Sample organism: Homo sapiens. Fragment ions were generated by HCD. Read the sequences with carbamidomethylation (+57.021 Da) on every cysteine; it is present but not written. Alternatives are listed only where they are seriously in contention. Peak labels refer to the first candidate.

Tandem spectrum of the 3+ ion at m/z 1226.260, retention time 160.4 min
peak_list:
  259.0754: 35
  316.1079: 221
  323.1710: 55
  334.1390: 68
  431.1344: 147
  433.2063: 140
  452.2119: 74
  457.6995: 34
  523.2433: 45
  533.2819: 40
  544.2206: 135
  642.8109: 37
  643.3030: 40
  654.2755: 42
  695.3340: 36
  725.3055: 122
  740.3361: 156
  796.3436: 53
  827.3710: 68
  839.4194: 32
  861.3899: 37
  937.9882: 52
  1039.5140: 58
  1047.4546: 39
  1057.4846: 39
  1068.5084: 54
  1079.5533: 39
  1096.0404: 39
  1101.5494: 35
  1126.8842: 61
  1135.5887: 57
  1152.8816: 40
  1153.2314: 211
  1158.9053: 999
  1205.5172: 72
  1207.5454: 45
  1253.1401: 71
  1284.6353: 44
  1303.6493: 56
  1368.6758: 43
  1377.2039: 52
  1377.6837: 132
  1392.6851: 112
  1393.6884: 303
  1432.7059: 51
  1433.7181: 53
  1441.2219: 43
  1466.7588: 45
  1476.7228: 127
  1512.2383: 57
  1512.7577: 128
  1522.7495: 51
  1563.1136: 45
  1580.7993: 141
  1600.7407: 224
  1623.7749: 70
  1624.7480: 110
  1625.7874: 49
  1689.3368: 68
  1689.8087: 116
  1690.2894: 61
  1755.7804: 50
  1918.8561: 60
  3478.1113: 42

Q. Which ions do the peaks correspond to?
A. 316.1079 is y2 +CH, 431.1344 is y3 +D, 544.2206 is y4 +I, 740.3361 is y6 +PV, 827.3710 is y7 +S, 1047.4546 is y9 +GY, 1205.5172 is y11 +SA, 1600.7407 is y15, 1039.5140 is y19++, 1096.0404 is y20++ +I, 1253.1401 is y23++ +SQV, 1303.6493 is y24++ +T, 1377.2039 is y25++ +F, 1441.2219 is y26++ +Q, 1476.7228 is y27++ +A, 1512.2383 is y28++ +A, 1689.3368 is y31++ +PQE, 1158.9053 is y32+++ +P, 654.2755 is b6, 725.3055 is b7 +A, 796.3436 is b8 +A, 1368.6758 is y25-NH3++, 1432.7059 is y26-NH3++, 323.1710 is internal PPQ, 452.2119 is internal PPQE

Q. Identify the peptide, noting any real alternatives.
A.
- SDPPQEAAQFTSQVIILNHPGQISAGYSPVIDCH - 99%